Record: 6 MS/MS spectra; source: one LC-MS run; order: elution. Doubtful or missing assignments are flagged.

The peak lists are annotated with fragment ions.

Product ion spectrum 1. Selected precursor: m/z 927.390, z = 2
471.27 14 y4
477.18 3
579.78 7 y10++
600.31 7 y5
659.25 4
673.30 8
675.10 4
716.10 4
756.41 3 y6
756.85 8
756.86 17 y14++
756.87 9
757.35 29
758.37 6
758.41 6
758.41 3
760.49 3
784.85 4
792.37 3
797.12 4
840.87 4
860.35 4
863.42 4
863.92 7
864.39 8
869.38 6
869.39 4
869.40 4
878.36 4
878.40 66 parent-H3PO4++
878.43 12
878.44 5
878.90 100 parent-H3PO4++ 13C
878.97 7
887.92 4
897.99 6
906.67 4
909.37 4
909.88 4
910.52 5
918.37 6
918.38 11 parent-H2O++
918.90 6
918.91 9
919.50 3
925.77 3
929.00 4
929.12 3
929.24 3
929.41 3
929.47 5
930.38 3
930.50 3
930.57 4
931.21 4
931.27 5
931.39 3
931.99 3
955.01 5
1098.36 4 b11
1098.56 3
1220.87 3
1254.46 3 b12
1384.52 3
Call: SSS(+79.97)PAGETEGDREPQAR, toss-up or S(+79.97)SSPAGETEGDREPQAR, long shot or SS(+79.97)SPAGETEGDREPQAR, long shot

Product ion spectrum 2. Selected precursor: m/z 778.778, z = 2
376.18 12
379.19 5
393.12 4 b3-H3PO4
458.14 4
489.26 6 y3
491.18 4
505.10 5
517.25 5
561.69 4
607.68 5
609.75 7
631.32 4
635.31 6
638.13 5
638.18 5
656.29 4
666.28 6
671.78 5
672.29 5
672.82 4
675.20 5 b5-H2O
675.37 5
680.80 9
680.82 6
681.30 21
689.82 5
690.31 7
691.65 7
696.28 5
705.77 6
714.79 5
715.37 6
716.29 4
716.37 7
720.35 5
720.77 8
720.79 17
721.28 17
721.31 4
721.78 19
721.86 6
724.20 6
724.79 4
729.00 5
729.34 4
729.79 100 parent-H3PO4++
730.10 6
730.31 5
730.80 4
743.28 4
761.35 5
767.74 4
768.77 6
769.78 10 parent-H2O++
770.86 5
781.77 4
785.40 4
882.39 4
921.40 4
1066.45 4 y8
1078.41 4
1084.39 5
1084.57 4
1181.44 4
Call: S(+79.97)RS(+79.97)TTAHS(+79.97)WQR, long shot or S(+79.97)RS(+79.97)TT(+79.97)AHSWQR, long shot

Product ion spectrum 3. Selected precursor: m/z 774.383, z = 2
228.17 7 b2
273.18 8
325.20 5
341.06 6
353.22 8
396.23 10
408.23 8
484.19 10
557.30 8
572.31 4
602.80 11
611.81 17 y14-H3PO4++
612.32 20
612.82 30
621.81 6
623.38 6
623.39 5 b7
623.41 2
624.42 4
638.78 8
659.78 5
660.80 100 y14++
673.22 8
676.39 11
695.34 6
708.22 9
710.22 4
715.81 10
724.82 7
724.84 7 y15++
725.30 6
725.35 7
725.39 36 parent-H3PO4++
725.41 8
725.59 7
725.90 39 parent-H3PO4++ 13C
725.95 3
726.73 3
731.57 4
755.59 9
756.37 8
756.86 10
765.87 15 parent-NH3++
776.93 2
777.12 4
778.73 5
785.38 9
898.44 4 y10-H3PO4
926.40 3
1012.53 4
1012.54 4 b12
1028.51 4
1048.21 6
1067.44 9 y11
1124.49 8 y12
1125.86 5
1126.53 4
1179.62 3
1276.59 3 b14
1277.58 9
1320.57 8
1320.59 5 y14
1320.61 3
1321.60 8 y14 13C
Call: VKPVGAAGGSSTPS(+79.97)PR, toss-up or VKPVGAAGGSS(+79.97)TPSPR, long shot or VKPVGAAGGS(+79.97)STPSPR, long shot

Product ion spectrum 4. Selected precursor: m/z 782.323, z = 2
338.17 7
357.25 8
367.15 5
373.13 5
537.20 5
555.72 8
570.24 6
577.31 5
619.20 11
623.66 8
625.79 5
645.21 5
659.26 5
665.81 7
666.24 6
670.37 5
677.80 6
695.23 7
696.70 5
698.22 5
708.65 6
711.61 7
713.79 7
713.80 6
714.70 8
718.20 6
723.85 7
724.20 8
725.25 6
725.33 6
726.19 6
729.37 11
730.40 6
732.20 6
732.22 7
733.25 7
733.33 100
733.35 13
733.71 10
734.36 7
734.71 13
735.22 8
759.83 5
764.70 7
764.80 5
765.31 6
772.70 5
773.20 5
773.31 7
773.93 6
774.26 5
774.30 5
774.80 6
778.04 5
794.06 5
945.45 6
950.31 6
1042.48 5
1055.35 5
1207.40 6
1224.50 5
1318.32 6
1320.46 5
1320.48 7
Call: unidentified

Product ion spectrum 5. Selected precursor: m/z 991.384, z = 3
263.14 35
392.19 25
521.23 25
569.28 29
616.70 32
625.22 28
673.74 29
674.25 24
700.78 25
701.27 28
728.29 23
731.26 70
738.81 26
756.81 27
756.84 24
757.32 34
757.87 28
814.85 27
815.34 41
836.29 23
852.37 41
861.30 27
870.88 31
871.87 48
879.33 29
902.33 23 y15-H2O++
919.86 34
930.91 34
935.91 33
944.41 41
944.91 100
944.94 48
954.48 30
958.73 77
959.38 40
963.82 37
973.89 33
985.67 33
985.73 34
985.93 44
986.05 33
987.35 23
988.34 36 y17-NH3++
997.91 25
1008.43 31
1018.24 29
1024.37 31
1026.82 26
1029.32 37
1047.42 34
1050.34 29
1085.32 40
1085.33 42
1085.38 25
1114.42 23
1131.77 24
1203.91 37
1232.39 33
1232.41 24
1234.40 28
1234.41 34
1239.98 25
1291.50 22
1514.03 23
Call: VEM(+15.99)MSEAALNGNGDDLNNY(+79.97)DSDDQEK as its M+2 isotope, long shot or VEM(+15.99)MSEAALNGNGDDLNNYDS(+79.97)DDQEK as its M+2 isotope, long shot

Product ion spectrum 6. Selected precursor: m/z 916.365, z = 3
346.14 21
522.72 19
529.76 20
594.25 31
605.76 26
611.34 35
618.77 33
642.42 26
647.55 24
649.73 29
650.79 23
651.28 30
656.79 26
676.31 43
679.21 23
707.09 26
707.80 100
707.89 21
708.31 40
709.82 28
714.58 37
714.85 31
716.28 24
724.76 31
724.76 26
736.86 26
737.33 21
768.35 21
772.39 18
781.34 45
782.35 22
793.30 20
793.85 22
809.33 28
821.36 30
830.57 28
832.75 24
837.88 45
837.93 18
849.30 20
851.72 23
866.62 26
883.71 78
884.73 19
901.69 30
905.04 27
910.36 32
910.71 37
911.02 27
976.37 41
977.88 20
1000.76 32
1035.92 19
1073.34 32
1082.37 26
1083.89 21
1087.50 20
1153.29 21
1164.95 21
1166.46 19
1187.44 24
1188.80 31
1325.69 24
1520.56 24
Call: none found

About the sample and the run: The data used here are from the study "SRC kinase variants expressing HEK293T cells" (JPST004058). The sample was sourced from Homo sapiens. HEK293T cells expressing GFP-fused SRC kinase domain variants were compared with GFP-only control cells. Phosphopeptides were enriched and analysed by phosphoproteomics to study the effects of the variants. Conditions of this sample: strain: HEK293T; material: cell lysate; extract: TiO2 phosphopeptide enrichment. Proteolysis was carried out with trypsin.